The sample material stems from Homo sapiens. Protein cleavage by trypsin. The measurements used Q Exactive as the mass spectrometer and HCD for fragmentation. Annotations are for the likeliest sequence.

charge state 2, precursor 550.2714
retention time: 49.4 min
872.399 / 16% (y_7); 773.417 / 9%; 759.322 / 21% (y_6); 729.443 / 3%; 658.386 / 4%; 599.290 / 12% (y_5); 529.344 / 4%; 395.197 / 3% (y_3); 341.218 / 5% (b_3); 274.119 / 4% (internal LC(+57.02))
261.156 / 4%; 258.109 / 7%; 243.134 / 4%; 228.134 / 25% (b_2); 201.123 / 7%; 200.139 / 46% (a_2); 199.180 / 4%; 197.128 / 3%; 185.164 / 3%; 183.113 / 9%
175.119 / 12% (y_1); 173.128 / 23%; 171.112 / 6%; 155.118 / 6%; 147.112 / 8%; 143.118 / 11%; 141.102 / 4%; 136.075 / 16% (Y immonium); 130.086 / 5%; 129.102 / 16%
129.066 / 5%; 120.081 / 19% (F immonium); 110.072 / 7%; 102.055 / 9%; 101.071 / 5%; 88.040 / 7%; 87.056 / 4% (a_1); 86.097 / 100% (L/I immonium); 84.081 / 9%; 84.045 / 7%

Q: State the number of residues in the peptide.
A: Number of residues: 9.

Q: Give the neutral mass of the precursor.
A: Using (m/z − 1.00728) × 2, the mass is 1098.528 Da.

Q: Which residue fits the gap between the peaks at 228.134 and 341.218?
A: Measured gap 113.084 versus residue mass 113.084: a match to leucine or isoleucine (L/I).

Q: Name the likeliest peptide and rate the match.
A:
1) NLLC(+57.02)GFYGR	0.99

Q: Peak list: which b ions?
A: b2 and b3.

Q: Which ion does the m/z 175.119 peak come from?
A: Ion: y_1. m/z: 175.119. Corresponds to the last residue (R), charge 1+.

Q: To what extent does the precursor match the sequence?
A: The error is +0.2 ppm, given a calculated m/z of 550.2713.